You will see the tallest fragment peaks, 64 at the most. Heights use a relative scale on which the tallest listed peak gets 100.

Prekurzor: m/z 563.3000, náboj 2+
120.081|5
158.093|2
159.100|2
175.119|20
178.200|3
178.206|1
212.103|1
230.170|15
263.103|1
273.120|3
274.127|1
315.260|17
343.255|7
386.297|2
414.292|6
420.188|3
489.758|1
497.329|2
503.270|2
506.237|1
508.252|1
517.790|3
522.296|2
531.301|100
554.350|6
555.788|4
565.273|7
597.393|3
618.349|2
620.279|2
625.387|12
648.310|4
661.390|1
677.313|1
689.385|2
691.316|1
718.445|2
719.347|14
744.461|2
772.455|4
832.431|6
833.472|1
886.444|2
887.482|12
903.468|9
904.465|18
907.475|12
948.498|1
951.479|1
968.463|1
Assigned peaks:
531.301	prec-CH4SO²⁺
175.119	y1
315.260	a1
230.170	whole tag
719.347	y7-CH4SO
887.482	b7-CH4SO
625.387	b5-CH4SO
565.273	y5
343.255	b1
554.350	b4-CH4SO
414.292	b2
120.081	imm(F)
648.310	y6-CH4SO
772.455	b6-CH4SO
273.120	y2-NH3
420.188	y3-NH3
618.349	b4
497.329	b3-CH4SO
158.093	y1-NH3
689.385	b5
386.297	a2
951.479	b7
508.252	y4
661.390	a5
Call: [TMT6plex]-IAM[Oxidation]GAFDR (confidence 99%)
Mods: a TMT 6/10/11-plex tag on the N-terminus and oxidation on M3
Error: +0.3 ppm
Backbone bonds with an ion: 6 of 7
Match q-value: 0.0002

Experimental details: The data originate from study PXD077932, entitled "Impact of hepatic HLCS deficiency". The biological source of the sample is Mus musculus. Sample details: run type: fraction series; material: liver; genotype: Hlcs floxed; time: 24 h fasted; tmt mix: eGFP-injected control and iCre-injected Hlcs liver knockout; fraction: 13. The proteins had been digested by trypsin. Fragmentation was carried out by HCD, with Orbitrap Fusion Lumos as the instrument.